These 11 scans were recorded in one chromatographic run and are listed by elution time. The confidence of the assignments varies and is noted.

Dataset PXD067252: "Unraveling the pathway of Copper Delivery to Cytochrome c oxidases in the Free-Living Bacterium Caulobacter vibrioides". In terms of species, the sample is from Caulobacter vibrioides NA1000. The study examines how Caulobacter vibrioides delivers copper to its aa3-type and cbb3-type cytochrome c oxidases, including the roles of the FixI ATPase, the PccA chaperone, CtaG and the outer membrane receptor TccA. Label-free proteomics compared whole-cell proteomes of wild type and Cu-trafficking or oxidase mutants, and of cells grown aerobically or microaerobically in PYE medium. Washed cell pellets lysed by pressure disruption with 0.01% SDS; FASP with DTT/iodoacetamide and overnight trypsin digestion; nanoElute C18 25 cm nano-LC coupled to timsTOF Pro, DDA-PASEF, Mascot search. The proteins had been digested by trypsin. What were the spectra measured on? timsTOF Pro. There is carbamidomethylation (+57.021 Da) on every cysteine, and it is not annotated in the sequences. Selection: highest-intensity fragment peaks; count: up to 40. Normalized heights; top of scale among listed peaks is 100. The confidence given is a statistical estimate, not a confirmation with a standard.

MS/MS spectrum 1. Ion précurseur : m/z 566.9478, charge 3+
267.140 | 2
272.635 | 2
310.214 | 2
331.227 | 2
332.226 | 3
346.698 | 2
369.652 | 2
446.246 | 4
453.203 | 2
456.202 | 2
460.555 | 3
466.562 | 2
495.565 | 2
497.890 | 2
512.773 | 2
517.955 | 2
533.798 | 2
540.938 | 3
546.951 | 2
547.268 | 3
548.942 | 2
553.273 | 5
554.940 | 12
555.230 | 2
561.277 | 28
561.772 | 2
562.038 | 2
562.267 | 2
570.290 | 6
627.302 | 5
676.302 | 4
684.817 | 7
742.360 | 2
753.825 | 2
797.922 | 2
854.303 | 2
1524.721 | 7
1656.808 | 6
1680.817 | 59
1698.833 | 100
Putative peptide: no peptide assigned

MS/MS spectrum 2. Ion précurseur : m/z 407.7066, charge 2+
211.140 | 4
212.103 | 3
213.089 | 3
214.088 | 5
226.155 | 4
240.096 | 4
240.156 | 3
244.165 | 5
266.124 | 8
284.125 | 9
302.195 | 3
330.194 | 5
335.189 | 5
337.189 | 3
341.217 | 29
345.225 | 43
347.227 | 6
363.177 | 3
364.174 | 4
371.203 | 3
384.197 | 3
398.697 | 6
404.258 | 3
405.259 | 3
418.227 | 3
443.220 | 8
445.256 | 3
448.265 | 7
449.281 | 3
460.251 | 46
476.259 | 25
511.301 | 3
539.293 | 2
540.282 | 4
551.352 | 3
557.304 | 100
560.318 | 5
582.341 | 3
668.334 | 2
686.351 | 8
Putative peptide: QEPDAVR
Confidence: high, 85%
Other contenders: other [very low, 15%]
Molecular formula: C33H55N11O13
Share of listed intensity explained: 60%
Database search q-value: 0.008
Residues whose order the peaks leave open: A5-R7
Annotation: internal PD = 213.09 | b(2)-H2O+ = 240.10 | internal PDA = 284.13 | y(3)+ = 345.23 | precursor-H2O++ = 398.70 | y(4)-NH3+ = 443.22 | y(4)+ = 460.25 | y(5)-H2O+ = 539.29 | y(5)-NH3+ = 540.28 | y(5)+ = 557.30 | y(6)-H2O+ = 668.33 | y(6)+ = 686.35

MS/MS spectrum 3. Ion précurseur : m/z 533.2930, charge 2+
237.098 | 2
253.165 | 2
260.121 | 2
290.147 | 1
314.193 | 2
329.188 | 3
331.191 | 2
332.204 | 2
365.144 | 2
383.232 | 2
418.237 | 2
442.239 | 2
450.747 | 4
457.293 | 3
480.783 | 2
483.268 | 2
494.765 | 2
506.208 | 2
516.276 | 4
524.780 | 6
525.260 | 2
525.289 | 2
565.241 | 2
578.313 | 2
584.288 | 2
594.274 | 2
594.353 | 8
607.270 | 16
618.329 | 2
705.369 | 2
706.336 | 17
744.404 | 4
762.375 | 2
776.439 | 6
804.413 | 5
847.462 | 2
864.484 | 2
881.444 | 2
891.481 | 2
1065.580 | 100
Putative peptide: YLRQSKDR
Confidence: low, 45%
Other contenders: other [low, 55%]
Annotation: y(2)+ = 290.15 | y(3)+ = 418.24 | precursor-NH3++ = 524.78 | b(6)+ = 776.44 | b(7)+ = 891.48 | precursor+ = 1065.58

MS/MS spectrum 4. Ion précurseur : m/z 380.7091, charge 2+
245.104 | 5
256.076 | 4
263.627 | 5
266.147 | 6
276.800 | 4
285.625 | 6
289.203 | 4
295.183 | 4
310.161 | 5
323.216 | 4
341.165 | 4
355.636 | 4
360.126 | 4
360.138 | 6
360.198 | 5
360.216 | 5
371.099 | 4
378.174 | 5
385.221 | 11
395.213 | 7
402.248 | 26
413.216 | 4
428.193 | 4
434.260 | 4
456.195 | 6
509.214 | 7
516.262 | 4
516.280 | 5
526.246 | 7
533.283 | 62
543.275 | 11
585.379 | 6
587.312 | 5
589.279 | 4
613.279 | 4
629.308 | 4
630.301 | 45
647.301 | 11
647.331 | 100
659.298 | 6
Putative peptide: unknown

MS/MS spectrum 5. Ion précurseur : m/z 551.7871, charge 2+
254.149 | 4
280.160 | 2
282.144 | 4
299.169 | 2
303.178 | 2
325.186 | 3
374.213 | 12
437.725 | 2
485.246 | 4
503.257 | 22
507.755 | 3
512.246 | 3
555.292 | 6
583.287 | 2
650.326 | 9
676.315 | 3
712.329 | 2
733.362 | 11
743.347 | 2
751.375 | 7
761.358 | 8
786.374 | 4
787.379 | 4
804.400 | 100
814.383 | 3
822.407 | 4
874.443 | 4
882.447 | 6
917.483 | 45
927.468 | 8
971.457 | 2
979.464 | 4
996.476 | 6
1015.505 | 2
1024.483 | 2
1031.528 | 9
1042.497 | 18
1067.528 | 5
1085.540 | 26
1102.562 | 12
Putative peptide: ARRESEAQR
Confidence: moderate, 80%
Other contenders: other [very low, 20%]
Annotation: y(2)+ = 303.18 | y(3)+ = 374.21 | y(4)-H2O+ = 485.25 | y(4)+ = 503.26 | y(8)-NH3++ = 507.76 | b(5)-NH3+ = 583.29 | b(6)-NH3+ = 712.33 | y(8)+ = 1031.53

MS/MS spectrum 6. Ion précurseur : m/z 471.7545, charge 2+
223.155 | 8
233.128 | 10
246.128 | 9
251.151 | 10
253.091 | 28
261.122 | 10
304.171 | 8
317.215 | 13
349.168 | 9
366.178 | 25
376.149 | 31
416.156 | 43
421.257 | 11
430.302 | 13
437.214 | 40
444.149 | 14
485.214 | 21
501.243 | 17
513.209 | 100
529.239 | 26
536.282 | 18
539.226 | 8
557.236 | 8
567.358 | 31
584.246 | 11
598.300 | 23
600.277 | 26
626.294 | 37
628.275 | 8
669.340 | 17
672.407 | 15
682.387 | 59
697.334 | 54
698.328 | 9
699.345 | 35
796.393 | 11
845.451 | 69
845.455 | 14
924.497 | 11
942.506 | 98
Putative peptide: no confident match

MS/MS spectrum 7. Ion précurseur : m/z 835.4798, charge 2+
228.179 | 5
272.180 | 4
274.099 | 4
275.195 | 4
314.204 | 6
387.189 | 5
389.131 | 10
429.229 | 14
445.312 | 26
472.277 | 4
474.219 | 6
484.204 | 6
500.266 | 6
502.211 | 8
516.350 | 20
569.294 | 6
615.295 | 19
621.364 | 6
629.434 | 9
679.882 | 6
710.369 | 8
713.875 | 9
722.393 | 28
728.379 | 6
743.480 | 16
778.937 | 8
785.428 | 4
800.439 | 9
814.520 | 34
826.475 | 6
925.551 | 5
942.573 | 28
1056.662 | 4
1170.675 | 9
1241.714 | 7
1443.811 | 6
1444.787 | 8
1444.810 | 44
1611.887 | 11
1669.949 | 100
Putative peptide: not identified

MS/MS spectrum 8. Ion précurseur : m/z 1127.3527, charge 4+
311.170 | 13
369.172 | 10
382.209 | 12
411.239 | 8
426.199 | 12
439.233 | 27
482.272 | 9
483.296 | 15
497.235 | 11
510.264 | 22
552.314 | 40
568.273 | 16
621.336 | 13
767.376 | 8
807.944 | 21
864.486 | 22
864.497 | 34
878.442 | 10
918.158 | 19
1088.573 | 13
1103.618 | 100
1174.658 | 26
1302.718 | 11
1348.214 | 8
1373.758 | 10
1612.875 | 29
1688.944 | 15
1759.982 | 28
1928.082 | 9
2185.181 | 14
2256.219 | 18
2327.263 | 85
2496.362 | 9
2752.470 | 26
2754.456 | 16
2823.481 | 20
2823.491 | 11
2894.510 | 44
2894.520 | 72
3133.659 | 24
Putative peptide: no confident match

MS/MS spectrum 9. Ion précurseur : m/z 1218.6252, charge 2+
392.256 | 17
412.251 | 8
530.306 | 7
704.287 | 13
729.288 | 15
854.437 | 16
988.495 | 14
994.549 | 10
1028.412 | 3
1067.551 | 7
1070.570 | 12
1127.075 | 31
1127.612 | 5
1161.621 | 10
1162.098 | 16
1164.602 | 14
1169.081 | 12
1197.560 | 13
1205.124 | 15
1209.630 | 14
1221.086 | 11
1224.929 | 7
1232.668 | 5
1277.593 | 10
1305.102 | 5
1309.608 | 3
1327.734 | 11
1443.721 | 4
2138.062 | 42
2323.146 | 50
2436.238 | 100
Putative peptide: none found

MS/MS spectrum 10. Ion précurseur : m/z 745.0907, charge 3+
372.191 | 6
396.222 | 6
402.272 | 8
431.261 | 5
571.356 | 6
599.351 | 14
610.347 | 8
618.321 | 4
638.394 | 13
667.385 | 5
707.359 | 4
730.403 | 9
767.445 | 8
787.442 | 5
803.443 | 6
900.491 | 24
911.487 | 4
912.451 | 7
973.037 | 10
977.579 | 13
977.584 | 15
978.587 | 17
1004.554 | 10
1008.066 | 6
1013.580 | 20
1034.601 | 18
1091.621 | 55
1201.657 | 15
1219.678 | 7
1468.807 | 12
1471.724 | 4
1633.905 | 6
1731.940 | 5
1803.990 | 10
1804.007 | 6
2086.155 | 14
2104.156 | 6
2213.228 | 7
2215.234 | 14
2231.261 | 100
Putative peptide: no reliable match
A peptide near this m/z would explain some peaks: KVNSAVFPGLQGGPLEHVIAAK (3+), giving y(4)+ = 402.27 | b(6)+ = 599.35 | y(6)+ = 638.39 | y(7)+ = 767.45 | b(9)+ = 900.49 | y(9)+ = 977.58 | b(10)+ = 1013.58 | y(10)+ = 1034.60 | y(11)+ = 1091.62 | y(12)+ = 1219.68 | y(16)+ = 1633.91 | y(18)+ = 1804.01 | b(21)+ = 2086.16 | y(21)+ = 2104.16

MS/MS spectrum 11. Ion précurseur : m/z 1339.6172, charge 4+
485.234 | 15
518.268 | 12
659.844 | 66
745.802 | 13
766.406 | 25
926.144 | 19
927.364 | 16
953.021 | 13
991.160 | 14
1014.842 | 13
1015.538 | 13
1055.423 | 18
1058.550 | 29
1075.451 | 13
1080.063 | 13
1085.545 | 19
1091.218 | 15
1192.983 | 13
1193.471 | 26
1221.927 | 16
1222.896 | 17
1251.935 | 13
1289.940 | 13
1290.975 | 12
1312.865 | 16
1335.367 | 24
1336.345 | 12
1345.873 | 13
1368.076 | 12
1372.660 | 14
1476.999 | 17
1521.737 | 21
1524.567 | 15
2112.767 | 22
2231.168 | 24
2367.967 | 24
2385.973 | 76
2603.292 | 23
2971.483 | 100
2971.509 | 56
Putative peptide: unknown